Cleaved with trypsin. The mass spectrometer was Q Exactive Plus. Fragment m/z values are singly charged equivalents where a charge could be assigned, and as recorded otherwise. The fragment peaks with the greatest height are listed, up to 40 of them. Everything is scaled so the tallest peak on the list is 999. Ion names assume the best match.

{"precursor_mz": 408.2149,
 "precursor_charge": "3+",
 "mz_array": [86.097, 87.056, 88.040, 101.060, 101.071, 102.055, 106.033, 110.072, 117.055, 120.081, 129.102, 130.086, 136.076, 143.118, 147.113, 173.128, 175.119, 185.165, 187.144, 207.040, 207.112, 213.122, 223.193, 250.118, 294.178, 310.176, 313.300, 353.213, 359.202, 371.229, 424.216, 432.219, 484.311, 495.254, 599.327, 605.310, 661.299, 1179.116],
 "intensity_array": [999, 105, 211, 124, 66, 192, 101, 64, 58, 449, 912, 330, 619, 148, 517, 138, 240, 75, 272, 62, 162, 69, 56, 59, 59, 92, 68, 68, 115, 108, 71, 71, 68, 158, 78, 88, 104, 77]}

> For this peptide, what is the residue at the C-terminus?
K (lysine).

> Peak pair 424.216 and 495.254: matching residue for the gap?
The distance between the peaks is 71.038, which fits the residue mass of alanine (A), 71.037.

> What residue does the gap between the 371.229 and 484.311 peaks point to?
That is a gap of 113.082, so it matches leucine or isoleucine (L/I) (residue mass 113.084).

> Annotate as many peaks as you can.
y1+ +K = 147.113 | y2+ +Y = 310.176 | y3+ +N = 424.216 | y4+ +A = 495.254 | b3+ +KIE = 371.229 | b4+ +I = 484.311 | y1-H2O+ = 129.102 | y1-NH3+ = 130.086 | b3-H2O+ = 353.213 | L/I immonium = 86.097 | N immonium = 87.056 | D immonium = 88.040 | E immonium = 102.055 | Y immonium = 136.076

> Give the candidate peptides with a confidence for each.
KIEIDEANYK
Confidence: high

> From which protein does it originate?
Murein L,D-transpeptidase YcbB/YkuD (SAMN05444388_101617, A0A1M5GY55), residues 222 to 231.

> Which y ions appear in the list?
y1, y2, y3 and y4.

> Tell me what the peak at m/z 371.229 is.
The peak at m/z 371.229 is b3+: the first 3 residues (KIE), charge 1+.